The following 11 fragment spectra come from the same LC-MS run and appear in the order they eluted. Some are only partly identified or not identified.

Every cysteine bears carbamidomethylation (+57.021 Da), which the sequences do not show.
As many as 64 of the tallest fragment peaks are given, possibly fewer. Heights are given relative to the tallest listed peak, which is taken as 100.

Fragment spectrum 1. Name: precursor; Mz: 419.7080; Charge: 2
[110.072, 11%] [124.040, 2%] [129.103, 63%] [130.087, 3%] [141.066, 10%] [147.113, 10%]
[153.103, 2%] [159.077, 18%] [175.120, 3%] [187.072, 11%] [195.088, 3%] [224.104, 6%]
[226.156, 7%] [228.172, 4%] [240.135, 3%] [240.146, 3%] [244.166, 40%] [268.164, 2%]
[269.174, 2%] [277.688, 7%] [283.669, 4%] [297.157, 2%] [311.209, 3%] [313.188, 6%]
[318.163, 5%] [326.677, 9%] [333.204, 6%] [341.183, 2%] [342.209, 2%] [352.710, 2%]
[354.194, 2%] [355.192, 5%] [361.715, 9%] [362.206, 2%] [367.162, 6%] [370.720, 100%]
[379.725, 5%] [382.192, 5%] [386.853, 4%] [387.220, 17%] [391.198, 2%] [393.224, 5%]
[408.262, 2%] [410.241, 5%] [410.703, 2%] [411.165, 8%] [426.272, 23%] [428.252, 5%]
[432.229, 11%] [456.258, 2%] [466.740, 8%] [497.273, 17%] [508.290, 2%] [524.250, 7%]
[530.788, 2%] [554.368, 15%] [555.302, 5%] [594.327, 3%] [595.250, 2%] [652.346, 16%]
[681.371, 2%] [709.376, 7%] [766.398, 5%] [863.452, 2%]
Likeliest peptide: EGKDSFR
Confidence: low
Runners-up: EGEGKYR [very low]
More than one peptide fits the precursor and some of the fragments.
Neutral mass: 837.401 Da
Ions assigned under the best match:
175.12,y1
524.25,y4
652.35,y5
326.68,y5 2+
709.38,y6
355.19,y6 2+
187.07,b2
318.16,y5-NH3 2+
297.16,b3-H2O
159.08,a2
410.70,p-H2O 2+

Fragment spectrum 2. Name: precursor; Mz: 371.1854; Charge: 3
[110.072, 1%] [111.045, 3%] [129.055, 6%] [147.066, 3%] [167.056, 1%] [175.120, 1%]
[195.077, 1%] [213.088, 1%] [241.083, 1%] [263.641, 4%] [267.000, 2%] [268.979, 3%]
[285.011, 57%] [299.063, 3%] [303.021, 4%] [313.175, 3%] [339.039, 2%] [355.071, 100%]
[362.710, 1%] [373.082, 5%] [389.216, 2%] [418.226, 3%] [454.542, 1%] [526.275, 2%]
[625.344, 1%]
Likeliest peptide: EEEVVHVDR
Confidence: fairly high
Runners-up: none close
PTMs: none
Share of listed intensity explained: 10%
Bond coverage: 5 of 8
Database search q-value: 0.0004
Neutral mass: 1110.534 Da
Peptide ends: one end was not made by the enzyme
Ions assigned:
175.12,y1
389.22,y3
526.28,y4
263.64,y4 2+
625.34,y5
313.18,y5 2+
362.71,y6 2+
418.23,y7-H2O 2+
241.08,b2-H2O
110.07,Imm-H

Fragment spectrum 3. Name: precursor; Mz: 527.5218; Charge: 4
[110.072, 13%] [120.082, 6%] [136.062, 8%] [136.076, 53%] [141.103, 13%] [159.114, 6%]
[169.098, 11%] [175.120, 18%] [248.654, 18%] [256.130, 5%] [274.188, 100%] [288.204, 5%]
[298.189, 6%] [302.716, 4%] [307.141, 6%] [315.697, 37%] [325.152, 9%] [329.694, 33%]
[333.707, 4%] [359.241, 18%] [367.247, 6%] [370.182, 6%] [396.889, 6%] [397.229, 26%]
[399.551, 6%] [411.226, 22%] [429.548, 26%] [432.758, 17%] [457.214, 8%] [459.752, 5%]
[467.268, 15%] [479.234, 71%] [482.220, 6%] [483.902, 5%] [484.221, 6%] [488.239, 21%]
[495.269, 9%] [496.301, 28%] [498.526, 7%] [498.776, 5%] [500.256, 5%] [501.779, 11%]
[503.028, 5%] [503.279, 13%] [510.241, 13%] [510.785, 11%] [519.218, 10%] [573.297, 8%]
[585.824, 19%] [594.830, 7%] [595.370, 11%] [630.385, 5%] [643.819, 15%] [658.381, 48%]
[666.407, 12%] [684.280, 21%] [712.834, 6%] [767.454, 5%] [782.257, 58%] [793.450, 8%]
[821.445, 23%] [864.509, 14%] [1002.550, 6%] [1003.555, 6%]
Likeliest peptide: PIRPGHYPASS[Phospho]PTAVHAIR
Confidence: fairly high
Runners-up: none close
PTMs: phosphorylation on S11
Share of listed intensity explained: 49%
Bond coverage: 13 of 18
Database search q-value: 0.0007
Neutral mass: 2106.058 Da
Ions assigned:
175.12,y1
288.20,y2
359.24,y3
496.30,y4
248.65,y4 2+
595.37,y5
298.19,y5 2+
666.41,y6
333.71,y6 2+
767.45,y7
864.51,y8
432.76,y8 2+
643.82,y12 2+
429.55,y12 3+
483.90,y13 3+
367.25,b3
658.38,b6
329.69,b6 2+
821.45,b7
411.23,b7 2+
459.75,b8 2+
495.27,b9 2+
467.27,y9-H3PO4 2+
510.79,y10-H3PO4 2+
594.83,y12-H3PO4 2+
573.30,b11-H3PO4 2+
630.39,a6
793.45,a7
503.03,p-H3PO4 4+
141.10,int. PA-CO
169.10,int. PA
256.13,int. PAS
110.07,Imm-H
136.08,Imm-Y

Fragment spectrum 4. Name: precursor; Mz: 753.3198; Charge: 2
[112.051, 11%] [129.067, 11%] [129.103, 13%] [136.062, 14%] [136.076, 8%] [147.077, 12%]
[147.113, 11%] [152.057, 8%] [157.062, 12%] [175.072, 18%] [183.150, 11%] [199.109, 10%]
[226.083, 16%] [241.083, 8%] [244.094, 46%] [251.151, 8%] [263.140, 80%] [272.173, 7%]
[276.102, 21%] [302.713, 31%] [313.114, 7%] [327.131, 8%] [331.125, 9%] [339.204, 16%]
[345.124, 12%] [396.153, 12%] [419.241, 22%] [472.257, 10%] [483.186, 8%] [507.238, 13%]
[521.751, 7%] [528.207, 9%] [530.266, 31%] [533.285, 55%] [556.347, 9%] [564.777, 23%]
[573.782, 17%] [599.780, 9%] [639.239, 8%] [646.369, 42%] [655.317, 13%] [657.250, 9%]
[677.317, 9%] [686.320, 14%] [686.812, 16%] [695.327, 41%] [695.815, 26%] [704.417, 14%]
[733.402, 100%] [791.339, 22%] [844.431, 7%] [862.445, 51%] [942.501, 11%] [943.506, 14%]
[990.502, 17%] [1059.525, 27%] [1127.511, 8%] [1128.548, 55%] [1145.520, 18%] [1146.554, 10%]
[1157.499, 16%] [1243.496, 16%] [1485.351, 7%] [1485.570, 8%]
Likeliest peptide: SSSSS[Phospho]QESLNRPF
Confidence: high
Runners-up: none close
PTMs: phosphorylation on S5
Share of listed intensity explained: 50%
Bond coverage: 9 of 12
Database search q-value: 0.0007
Neutral mass: 1504.625 Da
Peptide ends: one end was not made by the enzyme
Ions assigned:
263.14,y2
419.24,y3
533.29,y4
646.37,y5
733.40,y6
862.45,y7
990.50,y8
1157.50,y9
175.07,b2
1243.50,b11
844.43,y7-H2O
1059.53,y9-H3PO4
530.27,y9-H3PO4 2+
1146.55,y10-H3PO4
573.78,y10-H3PO4 2+
157.06,b2-H2O
244.09,b3-H2O
331.13,b4-H2O
1145.52,b11-H3PO4
147.08,a2

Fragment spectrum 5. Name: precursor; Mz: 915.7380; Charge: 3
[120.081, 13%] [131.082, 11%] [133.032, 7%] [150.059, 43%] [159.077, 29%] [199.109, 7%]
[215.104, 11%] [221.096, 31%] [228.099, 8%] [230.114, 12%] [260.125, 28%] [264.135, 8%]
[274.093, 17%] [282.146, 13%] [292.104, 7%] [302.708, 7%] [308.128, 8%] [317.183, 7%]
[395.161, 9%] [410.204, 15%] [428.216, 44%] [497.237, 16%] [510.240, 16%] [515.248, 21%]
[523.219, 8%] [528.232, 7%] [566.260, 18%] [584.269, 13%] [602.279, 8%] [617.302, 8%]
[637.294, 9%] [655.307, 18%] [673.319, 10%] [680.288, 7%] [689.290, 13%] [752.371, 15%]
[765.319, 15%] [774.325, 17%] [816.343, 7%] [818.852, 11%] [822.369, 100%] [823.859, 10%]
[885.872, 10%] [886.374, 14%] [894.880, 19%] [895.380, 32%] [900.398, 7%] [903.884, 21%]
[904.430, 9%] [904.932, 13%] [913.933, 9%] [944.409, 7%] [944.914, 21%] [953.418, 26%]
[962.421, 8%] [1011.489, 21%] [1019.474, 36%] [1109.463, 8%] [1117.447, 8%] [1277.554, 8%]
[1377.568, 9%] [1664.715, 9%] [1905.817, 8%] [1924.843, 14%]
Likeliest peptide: SATPATDGRAT[Phospho]PATEESTVPTTQSSAM
Confidence: fairly high
Runners-up: none close
PTMs: phosphorylation on T11
Share of listed intensity explained: 49%
Bond coverage: 12 of 26
Neutral mass: 2744.192 Da
Peptide ends: one end was not made by the enzyme
Ions assigned:
150.06,y1
221.10,y2
308.13,y3
395.16,y4
523.22,y5
822.37,y8
159.08,b2
260.13,b3
428.22,b5
1109.46,b11
1277.55,b13
818.85,b16 2+
962.42,b19 2+
410.20,b5-H2O
1011.49,b11-H3PO4
903.88,b18-H2O 2+
1905.82,b19-H2O
953.42,b19-H2O 2+
131.08,a2
199.11,int. TP
230.11,int. TQ
515.25,int. PTTQS
528.23,int. PATEE
602.28,int. PTTQSS

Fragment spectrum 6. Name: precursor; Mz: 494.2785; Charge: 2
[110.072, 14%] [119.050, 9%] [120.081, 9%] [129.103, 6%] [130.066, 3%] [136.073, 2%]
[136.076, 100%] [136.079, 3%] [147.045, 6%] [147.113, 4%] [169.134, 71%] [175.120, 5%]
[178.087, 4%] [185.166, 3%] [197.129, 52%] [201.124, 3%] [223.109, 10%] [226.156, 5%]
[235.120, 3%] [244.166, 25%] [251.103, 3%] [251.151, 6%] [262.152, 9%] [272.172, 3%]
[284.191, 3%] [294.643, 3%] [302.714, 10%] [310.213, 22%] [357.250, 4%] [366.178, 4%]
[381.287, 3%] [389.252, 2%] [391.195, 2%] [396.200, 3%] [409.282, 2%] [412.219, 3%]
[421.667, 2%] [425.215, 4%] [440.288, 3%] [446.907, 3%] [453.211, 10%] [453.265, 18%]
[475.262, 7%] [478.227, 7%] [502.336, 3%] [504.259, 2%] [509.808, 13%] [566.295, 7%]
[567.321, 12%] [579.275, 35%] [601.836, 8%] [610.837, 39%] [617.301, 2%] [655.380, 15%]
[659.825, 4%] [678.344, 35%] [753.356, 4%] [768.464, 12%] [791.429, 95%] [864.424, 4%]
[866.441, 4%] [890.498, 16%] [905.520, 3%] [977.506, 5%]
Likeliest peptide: PVLVTSESR
Confidence: high
Runners-up: none close
PTMs: none
Share of listed intensity explained: 45%
Bond coverage: 8 of 8
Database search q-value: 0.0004
Neutral mass: 986.542 Da
Peptide ends: one end was not made by the enzyme
Ions assigned:
175.12,y1
262.15,y2
391.20,y3
478.23,y4
579.28,y5
678.34,y6
791.43,y7
890.50,y8
197.13,b2
310.21,b3
409.28,b4
169.13,a2
381.29,a4
201.12,int. VT

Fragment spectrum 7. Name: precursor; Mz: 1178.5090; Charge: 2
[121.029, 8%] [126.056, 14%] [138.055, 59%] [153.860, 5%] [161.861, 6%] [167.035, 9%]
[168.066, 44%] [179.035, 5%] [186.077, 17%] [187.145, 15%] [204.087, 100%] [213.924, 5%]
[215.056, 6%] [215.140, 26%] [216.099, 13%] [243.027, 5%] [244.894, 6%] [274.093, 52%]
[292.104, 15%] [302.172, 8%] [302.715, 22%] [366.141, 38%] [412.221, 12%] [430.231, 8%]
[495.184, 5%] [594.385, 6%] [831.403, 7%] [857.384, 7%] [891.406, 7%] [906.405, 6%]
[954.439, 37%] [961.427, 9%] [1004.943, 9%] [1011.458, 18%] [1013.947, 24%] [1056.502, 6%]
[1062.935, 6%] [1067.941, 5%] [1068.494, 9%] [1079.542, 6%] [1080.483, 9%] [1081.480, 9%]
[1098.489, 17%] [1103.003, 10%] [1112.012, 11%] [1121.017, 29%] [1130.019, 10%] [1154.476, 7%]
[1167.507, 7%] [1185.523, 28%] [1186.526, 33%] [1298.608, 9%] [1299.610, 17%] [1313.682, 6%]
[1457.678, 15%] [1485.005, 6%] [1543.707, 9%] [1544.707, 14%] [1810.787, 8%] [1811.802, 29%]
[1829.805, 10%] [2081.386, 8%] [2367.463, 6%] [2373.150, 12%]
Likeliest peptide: TLSQS[Phospho]SESGTLSSGPPGHTMEVS
Confidence: low
Runners-up: TLSQSS[Phospho]ESGTLSSGPPGHTMEVS [very low]
The doubt is over which residue is modified.
Neutral mass: 2355.003 Da
Ions assigned under the best match:
857.38,y8
954.44,y9
1011.46,y10
1098.49,y11
1185.52,y12
1298.61,y13
1543.71,y16
215.14,b2
302.17,b3
430.23,b4
1080.48,y11-H2O
1167.51,y12-H2O
1062.94,y21-NH3 2+
412.22,b4-H2O
1067.94,b21-NH3 2+
187.15,a2
1081.48,y11-H2O 13C
1186.53,y12 13C
1544.71,y16 13C

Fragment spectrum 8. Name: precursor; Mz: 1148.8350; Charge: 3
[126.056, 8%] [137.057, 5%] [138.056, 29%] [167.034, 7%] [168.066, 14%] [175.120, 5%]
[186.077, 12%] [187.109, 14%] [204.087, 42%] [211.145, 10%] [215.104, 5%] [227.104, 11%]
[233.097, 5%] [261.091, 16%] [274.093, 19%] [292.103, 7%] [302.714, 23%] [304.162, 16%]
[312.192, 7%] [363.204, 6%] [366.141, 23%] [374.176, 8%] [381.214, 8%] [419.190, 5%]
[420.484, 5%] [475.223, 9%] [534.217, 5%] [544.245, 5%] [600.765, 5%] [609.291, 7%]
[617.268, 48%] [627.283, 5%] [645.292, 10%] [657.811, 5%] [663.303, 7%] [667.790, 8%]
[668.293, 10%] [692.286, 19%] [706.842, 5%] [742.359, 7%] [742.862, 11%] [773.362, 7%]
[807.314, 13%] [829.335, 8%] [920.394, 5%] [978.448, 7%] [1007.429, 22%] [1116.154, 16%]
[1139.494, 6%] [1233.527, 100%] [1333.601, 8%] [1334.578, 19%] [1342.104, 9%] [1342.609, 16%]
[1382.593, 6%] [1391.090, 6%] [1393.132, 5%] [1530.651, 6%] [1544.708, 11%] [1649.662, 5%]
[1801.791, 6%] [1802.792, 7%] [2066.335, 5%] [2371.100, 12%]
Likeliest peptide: MELTSTPS[Phospho]QESAGGDLQSPLTPESIN[Deamidated]GTDDER via the M+1 peak
Confidence: fairly high
Runners-up: none close
PTMs: phosphorylation on S8 and deamidation on N26
Share of listed intensity explained: 54%
Bond coverage: 15 of 31
Neutral mass: 3443.483 Da (M+1 peak)
Ions assigned:
175.12,y1
304.16,y2
419.19,y3
534.22,y4
692.29,y6
807.31,y7
920.39,y8
1007.43,y9
1233.53,y11
617.27,y11 2+
1334.58,y12
667.79,y12 2+
1544.71,y14
1391.09,y26 2+
261.09,b2
374.18,b3
475.22,b4
663.30,b6
1342.10,y26-H3PO4 2+
1382.59,y26-NH3 2+
544.25,b5-H2O
645.29,b6-H2O
1801.79,b18-H3PO4
233.10,a2
211.15,int. PL
227.10,int. PE
312.19,int. PLT
668.29,y12 2+ 13C
1342.61,y26-H3PO4 2+ 13C
1802.79,b18-H3PO4 13C

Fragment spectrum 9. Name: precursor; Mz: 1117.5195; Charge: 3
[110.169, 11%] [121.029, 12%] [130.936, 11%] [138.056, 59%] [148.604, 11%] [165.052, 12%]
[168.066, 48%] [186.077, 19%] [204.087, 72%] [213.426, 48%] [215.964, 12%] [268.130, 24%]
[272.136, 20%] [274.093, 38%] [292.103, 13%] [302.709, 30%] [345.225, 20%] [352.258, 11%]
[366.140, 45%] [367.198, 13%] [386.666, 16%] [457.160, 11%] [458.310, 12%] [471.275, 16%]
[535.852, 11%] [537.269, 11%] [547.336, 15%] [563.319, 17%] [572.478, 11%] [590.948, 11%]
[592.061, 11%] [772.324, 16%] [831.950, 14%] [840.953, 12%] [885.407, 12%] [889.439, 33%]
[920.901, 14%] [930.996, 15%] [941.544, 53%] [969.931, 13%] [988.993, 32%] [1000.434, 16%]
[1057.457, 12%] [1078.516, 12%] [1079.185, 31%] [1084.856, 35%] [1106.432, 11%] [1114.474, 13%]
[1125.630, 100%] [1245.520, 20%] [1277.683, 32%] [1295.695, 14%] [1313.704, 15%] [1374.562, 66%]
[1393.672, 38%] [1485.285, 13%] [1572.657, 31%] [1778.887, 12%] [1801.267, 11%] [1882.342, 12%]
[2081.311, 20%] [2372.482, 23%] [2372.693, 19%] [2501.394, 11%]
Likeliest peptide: RDPSSNDIN[Deamidated]GGMEPTPSTVS[Phospho]TPSPSADLLGLR via the M+1 peak
Confidence: fairly high
Runners-up: none close
PTMs: deamidation on N9 and phosphorylation on S20
Share of listed intensity explained: 37%
Bond coverage: 14 of 31
Neutral mass: 3349.537 Da (M+1 peak)
Ions assigned:
345.23,y3
458.31,y4
941.54,y9
471.28,y9 2+
1125.63,y11
563.32,y11 2+
1393.67,y13
889.44,y17 2+
272.14,b2
772.32,b7
386.67,b7 2+
885.41,b8
1000.43,b9
1057.46,b10
1114.47,b11
1245.52,b12
1374.56,b13
1572.66,b15
1295.70,y13-H3PO4
969.93,b19-H2O 2+

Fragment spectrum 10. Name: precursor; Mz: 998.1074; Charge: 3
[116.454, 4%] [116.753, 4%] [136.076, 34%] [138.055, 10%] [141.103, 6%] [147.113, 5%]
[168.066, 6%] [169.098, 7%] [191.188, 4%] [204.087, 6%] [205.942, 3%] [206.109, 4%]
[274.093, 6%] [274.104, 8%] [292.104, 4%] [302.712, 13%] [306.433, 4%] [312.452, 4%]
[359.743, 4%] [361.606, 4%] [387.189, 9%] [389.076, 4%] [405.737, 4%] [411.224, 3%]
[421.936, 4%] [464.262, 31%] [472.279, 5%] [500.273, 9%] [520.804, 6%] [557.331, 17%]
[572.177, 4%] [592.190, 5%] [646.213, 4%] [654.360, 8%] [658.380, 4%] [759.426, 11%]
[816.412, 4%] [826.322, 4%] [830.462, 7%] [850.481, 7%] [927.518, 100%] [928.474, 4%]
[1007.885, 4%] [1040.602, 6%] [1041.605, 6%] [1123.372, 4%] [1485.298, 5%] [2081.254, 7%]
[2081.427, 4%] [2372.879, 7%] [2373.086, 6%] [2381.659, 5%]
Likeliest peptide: ASDILTNTSGS[Phospho]MDEGDDYLPATTPALEK
Confidence: low
Runners-up: ASDILTNTS[Phospho]GSMDEGDDYLPATTPALEK [very low]; ASDILTNTSGSMDEGDDY[Phospho]LPATTPALEK [very low]
The doubt is over which residue is modified.
Neutral mass: 2991.300 Da
Ions assigned under the best match:
147.11,y1
557.33,y5
658.38,y6
759.43,y7
830.46,y8
927.52,y9
464.26,y9 2+
1040.60,y10
520.80,y10 2+
274.10,b3
387.19,b4
500.27,b5
816.41,b8
472.28,a5
141.10,int. PA-CO
169.10,int. PA
411.22,int. PALE
136.08,Imm-Y
1041.61,y10 13C

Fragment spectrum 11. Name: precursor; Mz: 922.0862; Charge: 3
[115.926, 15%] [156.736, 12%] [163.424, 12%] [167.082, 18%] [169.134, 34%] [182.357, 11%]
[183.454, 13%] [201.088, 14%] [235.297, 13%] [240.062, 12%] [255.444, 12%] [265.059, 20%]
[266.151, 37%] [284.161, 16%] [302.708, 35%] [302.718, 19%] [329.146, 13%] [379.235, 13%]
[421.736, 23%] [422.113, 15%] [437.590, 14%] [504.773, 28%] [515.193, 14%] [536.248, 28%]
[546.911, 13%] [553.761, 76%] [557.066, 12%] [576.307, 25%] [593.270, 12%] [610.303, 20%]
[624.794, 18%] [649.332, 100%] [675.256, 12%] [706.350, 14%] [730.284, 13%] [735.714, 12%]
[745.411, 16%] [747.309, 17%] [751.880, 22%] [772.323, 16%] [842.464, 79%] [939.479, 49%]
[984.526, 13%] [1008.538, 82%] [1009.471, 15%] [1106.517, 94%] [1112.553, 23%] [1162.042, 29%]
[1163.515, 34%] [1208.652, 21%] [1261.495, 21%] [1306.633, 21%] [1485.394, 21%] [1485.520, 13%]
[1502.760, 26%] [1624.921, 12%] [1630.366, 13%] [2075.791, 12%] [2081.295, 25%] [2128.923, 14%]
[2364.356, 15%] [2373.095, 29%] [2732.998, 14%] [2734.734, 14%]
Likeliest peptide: S[Phospho]NSPPALGPEACPVSLPS[Phospho]PPEASTLK via the M+1 peak
Confidence: low
Runners-up: SNS[Phospho]PPALGPEACPVSLPS[Phospho]PPEASTLK via the M+1 peak [very low]
The doubt is over which residue is modified.
Neutral mass: 2763.237 Da (M+1 peak)
Ions assigned under the best match:
745.41,y7
842.46,y8
421.74,y8 2+
1009.47,y9
1106.52,y10
553.76,y10 2+
610.30,y11 2+
1306.63,y12
1502.76,y14
751.88,y14 2+
747.31,b7
1261.50,b12
1008.54,y10-H3PO4
504.77,y10-H3PO4 2+
1208.65,y12-H3PO4
536.25,b6-H3PO4
649.33,b7-H3PO4
730.28,b7-NH3
706.35,b8-H3PO4
1163.52,b12-H3PO4
201.09,int. EA
265.06,int. PS[Phospho]
266.15,int. PPA
284.16,int. PVS
379.24,int. PPAL

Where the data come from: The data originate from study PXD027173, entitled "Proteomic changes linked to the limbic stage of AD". The sample analysed here came from Homo sapiens. Postmortem brain regions affected in the limbic stage of Alzheimer's disease (Braak III-IV) were compared with control brains by global proteomics, acetylation stoichiometry and phosphoproteomics. The regions are total hippocampus, CA1, entorhinal cortex and perirhinal cortex. Only 7 runs are deposited here, all from Alzheimer's disease tissue, mostly phosphoproteome runs. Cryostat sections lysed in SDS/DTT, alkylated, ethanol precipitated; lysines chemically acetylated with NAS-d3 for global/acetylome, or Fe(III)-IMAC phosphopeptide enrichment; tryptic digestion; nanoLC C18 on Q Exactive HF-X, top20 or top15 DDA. Conditions of this sample: material: brain tissue, perirhinal cortex; clinical group: Alzheimer's disease (Braak stage III-IV); extract: Fe(III)-IMAC phosphopeptide enrichment. The protein sample was treated with trypsin for digestion. Peptide fragmentation: HCD.